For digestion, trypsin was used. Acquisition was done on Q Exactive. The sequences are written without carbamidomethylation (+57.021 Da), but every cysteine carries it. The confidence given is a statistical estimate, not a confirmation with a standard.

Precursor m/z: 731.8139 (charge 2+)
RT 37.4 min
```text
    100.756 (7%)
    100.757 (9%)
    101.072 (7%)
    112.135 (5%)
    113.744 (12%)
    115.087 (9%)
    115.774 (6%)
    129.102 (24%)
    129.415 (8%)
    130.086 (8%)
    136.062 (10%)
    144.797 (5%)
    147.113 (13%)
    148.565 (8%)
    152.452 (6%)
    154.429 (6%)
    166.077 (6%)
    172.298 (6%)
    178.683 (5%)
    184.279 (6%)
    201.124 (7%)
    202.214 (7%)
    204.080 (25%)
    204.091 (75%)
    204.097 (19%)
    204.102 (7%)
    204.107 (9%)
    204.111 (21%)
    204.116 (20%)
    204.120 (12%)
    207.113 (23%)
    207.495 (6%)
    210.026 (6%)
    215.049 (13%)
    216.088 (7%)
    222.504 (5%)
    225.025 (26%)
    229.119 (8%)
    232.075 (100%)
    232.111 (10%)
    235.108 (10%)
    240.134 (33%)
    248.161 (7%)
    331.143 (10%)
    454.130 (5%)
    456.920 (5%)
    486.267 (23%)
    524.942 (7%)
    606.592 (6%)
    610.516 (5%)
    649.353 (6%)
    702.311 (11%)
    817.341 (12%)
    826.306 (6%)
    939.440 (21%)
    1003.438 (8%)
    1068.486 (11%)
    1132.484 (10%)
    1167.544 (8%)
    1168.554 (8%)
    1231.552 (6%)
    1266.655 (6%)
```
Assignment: ACVESVDSGYM[+15.9949]TK (99%)
Modified residues: oxidation on M11
Molecular formula: C59H95N15O24S2
Error: +1.1 ppm
Cleavages seen: 7 of 12
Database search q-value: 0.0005
Residues whose order the peaks leave open: A1-C2, S5-V6, S8-M11
Fragment annotation: [(129.102, "y1-H2O"), (130.086, "y1-NH3"), (147.113, "y1"), (204.080, "a2"), (232.075, "b2"), (248.161, "y2"), (331.143, "b3"), (702.311, "y6"), (817.341, "y7"), (939.440, "y9-CH4SO"), (1003.438, "y9"), (1068.486, "y10-CH4SO"), (1132.484, "y10"), (1231.552, "y11")]